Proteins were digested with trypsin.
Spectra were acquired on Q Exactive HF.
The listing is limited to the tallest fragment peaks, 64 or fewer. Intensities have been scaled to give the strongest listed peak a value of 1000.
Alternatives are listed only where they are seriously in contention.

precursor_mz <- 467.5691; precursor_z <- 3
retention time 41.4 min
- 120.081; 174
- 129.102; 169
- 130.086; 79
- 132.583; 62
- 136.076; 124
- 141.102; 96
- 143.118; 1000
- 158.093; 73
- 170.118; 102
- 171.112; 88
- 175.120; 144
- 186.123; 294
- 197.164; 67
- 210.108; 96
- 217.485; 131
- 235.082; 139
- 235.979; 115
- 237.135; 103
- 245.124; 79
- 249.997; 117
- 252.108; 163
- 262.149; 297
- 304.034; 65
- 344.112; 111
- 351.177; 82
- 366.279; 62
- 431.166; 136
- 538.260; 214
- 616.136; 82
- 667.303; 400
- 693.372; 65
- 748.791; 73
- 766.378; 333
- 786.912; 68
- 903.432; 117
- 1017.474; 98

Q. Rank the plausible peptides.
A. GINVNHVEFESR (99%)

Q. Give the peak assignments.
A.
| m/z | ion |
|---|---|
| 120.08 | Imm-F |
| 143.12 | a2 |
| 158.09 | y1-NH3 |
| 171.11 | b2 |
| 175.12 | y1 |
| 237.14 | int(HV) |
| 245.12 | y2-NH3 |
| 252.11 | int(NH) |
| 262.15 | y2 |
| 351.18 | int(VNH) |
| 538.26 | y4 |
| 667.30 | y5 |
| 766.38 | y6 |
| 903.43 | y7 |
| 1017.47 | y8 |

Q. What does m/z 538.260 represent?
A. m/z 538.260 is due to y4, that is, the last 4 residues (FESR), charge 1+.

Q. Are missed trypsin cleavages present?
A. No.

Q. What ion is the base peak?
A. The peak at m/z 143.118 belongs to a2, i.e. the first 2 residues (GI), charge 1+, minus CO.

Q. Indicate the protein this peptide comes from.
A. Alkaline protease 1 (alp1, P28296, Aspergillus fumigatus), residues 164 to 175.